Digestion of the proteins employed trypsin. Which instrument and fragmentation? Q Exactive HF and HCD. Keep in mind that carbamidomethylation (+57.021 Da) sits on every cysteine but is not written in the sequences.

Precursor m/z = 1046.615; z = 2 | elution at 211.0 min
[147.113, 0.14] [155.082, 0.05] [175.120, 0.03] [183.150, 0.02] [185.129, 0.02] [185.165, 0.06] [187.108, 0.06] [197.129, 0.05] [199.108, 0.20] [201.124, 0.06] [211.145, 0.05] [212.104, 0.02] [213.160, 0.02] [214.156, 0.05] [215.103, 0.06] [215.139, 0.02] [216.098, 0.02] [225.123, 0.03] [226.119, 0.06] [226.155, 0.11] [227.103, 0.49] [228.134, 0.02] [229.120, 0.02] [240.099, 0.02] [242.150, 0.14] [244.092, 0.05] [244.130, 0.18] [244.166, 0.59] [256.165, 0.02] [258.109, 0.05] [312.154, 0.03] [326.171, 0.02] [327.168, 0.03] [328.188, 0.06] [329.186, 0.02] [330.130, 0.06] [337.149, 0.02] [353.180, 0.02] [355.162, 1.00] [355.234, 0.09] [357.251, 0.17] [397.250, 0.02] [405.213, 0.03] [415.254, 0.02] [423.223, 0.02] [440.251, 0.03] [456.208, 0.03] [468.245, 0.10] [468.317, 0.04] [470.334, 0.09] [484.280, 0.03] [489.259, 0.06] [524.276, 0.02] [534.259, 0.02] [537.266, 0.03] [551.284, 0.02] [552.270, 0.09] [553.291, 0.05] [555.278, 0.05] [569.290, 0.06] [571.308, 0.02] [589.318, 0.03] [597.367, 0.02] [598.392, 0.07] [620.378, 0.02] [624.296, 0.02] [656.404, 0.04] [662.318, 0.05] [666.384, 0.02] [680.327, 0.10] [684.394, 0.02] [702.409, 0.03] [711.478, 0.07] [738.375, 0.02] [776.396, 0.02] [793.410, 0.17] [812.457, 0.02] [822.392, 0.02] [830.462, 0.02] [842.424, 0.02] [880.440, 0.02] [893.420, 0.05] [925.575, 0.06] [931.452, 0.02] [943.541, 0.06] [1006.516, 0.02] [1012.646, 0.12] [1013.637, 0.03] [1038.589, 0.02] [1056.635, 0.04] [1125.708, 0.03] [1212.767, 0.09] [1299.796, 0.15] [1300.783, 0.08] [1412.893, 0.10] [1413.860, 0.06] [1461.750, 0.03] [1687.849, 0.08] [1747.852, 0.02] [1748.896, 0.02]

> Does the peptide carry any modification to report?
Yes (cyclisation to pyroglutamate on the N-terminus).

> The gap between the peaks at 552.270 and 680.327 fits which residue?
The distance between the peaks is 128.057, which fits the residue mass of glutamine (Q), 128.059.

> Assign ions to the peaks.
147.113: y1
197.129: a2
225.123: b2
226.155: y2-H2O
244.166: y2
326.171: b3
337.149: int PEQ-H2O
355.162: int PEQ
355.234: int LLQ
357.251: y3
405.213: b4-H2O
415.254: int LSTL
423.223: b4
456.208: int TPEQ
468.245: int PEQL
468.317: int LLQL
470.334: y4
524.276: a5
534.259: b5-H2O
552.270: b5
555.278: int PEQLS
598.392: y5
662.318: b6-H2O
680.327: b6
711.478: y6
793.410: b7
880.440: b8
1012.646: y9
1212.767: y11
1299.796: y12

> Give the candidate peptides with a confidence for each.
[Gln->pyro-Glu]-QLTPEQLSSLSTLLQLLPK
Certainty: high

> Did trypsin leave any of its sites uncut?
No missed sites.

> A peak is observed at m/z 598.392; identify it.
The peak at m/z 598.392 is y5: the last 5 residues (QLLPK), charge 1+.

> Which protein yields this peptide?
Protein tyrosine phosphatase receptor type N (PTPRN, A0ABI7ZVX2), residues 352 to 370.